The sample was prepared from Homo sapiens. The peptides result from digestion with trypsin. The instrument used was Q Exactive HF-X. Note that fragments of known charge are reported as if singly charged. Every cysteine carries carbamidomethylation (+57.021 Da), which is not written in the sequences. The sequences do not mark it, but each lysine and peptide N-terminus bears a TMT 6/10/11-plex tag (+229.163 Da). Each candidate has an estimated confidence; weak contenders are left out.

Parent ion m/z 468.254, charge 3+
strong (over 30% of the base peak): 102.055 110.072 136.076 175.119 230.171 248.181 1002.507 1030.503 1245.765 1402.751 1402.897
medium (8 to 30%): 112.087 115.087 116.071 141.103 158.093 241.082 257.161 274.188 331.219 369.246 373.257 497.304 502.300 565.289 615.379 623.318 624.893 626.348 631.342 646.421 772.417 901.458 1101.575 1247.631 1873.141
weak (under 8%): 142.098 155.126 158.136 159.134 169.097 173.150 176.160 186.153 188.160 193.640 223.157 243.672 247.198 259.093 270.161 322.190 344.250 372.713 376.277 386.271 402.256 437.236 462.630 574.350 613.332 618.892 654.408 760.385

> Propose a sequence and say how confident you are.
RQEEEEVVR
Estimated confidence: 0.99

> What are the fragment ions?
175.119 = y1, 274.188 = y2, 373.257 = y3, 502.300 = y4, 631.342 = y5, 760.385 = y6, 386.271 = b1, 193.640 = b1++, 322.190 = b3++, 772.417 = b4, 901.458 = b5, 1030.503 = b6, 565.289 = b7++, 158.093 = y1-NH3, 257.161 = y2-NH3, 613.332 = y5-H2O, 497.304 = b2-NH3, 626.348 = b3-NH3, 615.379 = a3, 1002.507 = a6, 1402.751 = precursor, 102.055 = imm. E, 112.087 = imm. R-NH3, 230.171 = whole tag

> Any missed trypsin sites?
1, C-terminal to R1.

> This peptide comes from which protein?
YTH domain-containing family protein 1 (YTHDF1, Q9BYJ9), residues 542 to 550.

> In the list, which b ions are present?
b1, b3, b4, b5, b6 and b7.